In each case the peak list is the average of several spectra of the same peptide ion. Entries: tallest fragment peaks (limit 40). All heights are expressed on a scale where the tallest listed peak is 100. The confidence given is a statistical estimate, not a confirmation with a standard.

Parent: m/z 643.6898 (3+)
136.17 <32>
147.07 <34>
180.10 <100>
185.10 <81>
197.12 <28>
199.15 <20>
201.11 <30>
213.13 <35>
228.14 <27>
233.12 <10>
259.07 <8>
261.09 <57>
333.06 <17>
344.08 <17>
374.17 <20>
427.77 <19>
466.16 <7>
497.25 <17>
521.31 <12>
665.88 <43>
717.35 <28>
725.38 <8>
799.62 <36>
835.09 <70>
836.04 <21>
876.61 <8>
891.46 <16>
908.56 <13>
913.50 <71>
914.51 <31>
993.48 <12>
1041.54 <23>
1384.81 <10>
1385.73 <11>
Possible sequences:
- IM[Oxidation]ASAAPMVKPVTLELGGK (prob. 0.60)
- IM[Oxidation]AAAAPM[Oxidation]VKPVTLELGGK (prob. 0.25)
More than one peptide fits the precursor and some of the fragments.
Explained peaks (best match):
m/z 913.50: y9
m/z 835.09: y17²⁺ or b16²⁺
m/z 261.09: y3 or b2
m/z 799.62: y16²⁺
m/z 147.07: y1
m/z 914.51: y9 iso1
m/z 717.35: y7
m/z 1041.54: y10
m/z 374.17: y4
m/z 908.56: y18²⁺
m/z 521.31: y10²⁺
m/z 233.12: a2

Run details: Organism of origin: Zea mays. Method used for fragmentation: HCD. Fragment m/z values are accurate only to about 0.5.